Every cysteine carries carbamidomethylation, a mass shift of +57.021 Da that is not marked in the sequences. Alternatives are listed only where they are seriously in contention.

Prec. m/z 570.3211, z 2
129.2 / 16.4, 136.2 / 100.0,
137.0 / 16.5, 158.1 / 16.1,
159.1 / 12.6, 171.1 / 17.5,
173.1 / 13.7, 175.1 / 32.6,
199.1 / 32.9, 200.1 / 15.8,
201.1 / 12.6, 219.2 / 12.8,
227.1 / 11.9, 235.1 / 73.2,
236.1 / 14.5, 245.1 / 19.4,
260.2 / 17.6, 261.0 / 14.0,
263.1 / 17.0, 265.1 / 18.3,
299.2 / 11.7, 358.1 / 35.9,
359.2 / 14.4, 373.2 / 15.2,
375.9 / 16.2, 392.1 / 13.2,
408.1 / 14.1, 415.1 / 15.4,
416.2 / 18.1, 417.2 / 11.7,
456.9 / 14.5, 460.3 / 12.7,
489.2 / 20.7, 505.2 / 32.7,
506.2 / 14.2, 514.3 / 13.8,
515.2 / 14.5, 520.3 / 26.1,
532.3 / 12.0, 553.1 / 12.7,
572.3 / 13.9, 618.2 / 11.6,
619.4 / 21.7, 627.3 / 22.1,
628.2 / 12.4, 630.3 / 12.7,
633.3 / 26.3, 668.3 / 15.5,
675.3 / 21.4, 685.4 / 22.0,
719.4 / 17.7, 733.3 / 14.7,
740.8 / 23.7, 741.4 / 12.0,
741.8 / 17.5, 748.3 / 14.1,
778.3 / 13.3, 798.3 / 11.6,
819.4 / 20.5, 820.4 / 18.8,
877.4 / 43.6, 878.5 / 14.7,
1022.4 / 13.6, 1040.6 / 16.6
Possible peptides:
  VYEDLFIIK | 0.99
Bond coverage: 7 of 8 | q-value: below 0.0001 | Protein: Homoaconitate hydratase family protein (Tery_2728, Q111B2) | Position in protein: 345-353 | Species: Trichodesmium erythraeum | Residues whose order the peaks leave open: I8-K9
Fragment ions: 136.2 [immonium Y], 235.1 [a2], 245.1 [b2-H2O], 260.2 [y2], 263.1 [b2], 373.2 [y3], 392.1 [b3], 489.2 [b4-H2O], 520.3 [y4], 633.3 [y5], 748.3 [y6], 877.4 [y7], 878.5 [y7 M+1], 1040.6 [y8]

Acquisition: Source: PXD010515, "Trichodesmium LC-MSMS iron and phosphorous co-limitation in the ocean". Species: Trichodesmium erythraeum IMS101. Sample details: strain: IMS101. Protein cleavage by trypsin. Instrument used: Orbitrap Fusion. The fragment scans are low resolution (about ±0.5 m/z).